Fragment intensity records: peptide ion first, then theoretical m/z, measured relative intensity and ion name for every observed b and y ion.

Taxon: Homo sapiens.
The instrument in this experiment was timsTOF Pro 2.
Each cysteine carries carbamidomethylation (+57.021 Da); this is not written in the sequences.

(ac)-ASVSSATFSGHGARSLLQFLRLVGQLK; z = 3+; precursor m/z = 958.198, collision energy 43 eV
387.187/82 b(4)
544.345/94 y(5)
646.304/76 b(7)
779.884/59 b(16)^2
813.531/83 y(7)
997.095/91 y(18)^2
1040.611/98 y(19)^2
1074.485/49 b(11)
1108.582/63 b(21)^2
1114.145/76 y(20)^2
1164.669/76 y(21)^2
1243.703/56 y(23)^2
1287.219/90 y(24)^2
1307.198/100 b(25)^2
1314.826/10 y(11)

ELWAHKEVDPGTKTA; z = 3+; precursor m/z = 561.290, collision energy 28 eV
243.134/48 b(2)
287.663/61 y(6)^2
319.198/48 y(3)
345.177/61 y(7)^2
383.206/20 b(6)^2
420.245/40 y(4)
429.213/42 b(3)
459.232/58 y(9)^2
477.267/82 y(5)
497.261/47 b(8)^2
500.250/31 b(4)
523.280/33 y(10)^2
554.775/70 b(9)^2
574.320/100 y(6)
591.809/71 y(11)^2
627.328/54 y(12)^2
631.812/48 b(11)^2
637.309/56 b(5)
682.336/67 b(12)^2
689.346/44 y(7)
720.367/57 y(13)^2
746.383/63 b(13)^2
776.910/35 y(14)^2
788.415/19 y(8)
894.447/38 b(7)
917.457/26 y(9)
993.515/11 b(8)
1045.552/11 y(10)
1108.542/22 b(9)
1363.664/19 b(12)

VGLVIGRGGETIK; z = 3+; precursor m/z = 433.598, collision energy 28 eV
409.230/56 y(8)^2
465.772/100 y(9)^2
515.306/65 y(10)^2
600.359/51 y(12)^2
760.431/20 y(7)
817.453/34 y(8)
930.537/39 y(9)
1029.605/44 y(10)

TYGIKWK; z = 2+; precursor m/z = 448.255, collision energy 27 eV
333.192/53 y(2)
461.287/48 y(3)
631.393/100 y(5)
749.398/70 b(6)
794.456/46 y(6)

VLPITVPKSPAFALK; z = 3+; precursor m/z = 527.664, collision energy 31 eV
646.392/57 y(6)
684.916/51 y(13)^2
733.424/55 y(7)
958.572/53 y(9)
1057.641/100 y(10)
1158.688/39 y(11)

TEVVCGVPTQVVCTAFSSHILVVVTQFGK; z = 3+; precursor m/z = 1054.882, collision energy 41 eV
330.166/97 b(3)
429.234/100 b(4)
589.265/57 b(5)
646.286/76 b(6)
745.355/47 b(7)
778.446/18 y(7)
816.959/46 y(15)^2
877.514/41 y(8)
947.498/57 y(17)^2
997.032/75 y(18)^2
1030.482/6 b(19)^2
1087.024/61 b(20)^2
1110.596/69 y(20)^2
1170.582/49 b(11)
1209.646/64 y(22)^2
1259.180/74 y(23)^2
1287.691/49 y(24)^2
1367.706/49 y(25)^2
1414.805/21 y(13)
1417.241/54 y(26)^2

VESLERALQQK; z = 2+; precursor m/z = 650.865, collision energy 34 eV
316.150/65 b(3)
516.314/78 y(4)
587.351/55 y(5)
714.378/29 b(6)
743.452/92 y(6)
872.495/75 y(7)
898.499/38 b(8)
985.579/28 y(8)
1026.558/100 b(9)
1072.611/75 y(9)
1154.616/78 b(10)
1201.654/45 y(10)

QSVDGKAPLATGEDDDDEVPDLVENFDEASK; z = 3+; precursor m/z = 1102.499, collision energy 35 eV
682.322/100 y(12)^2
810.363/63 y(7)
922.395/92 b(18)^2
939.405/40 y(8)
971.929/83 b(19)^2
1184.045/80 b(23)^2
1363.638/17 y(12)

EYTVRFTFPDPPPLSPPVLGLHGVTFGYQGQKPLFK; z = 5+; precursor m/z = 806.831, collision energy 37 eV
380.739/68 y(6)^2
504.318/24 y(4)
522.761/41 b(8)^2
632.413/26 y(5)
649.330/30 b(5)
677.327/49 b(11)^2
707.380/52 y(12)^2
756.914/29 y(13)^2
760.472/52 y(6)
785.425/55 y(14)^2
796.399/28 b(6)
817.493/21 y(7)
830.922/48 b(14)^2
853.954/33 y(15)^2
874.438/43 b(15)^2
897.446/36 b(7)
910.496/42 y(16)^2
945.552/28 y(8)
971.491/39 b(17)^2
995.549/45 y(18)^2
1044.515/42 b(8)
1077.567/34 b(19)^2
1093.610/34 y(20)^2
1142.136/70 y(21)^2
1162.620/39 b(21)^2
1165.636/24 y(10)
1185.652/41 y(22)^2
1242.194/31 y(23)^2
1256.595/100 b(10)
1339.247/24 y(25)^2
1353.647/9 b(11)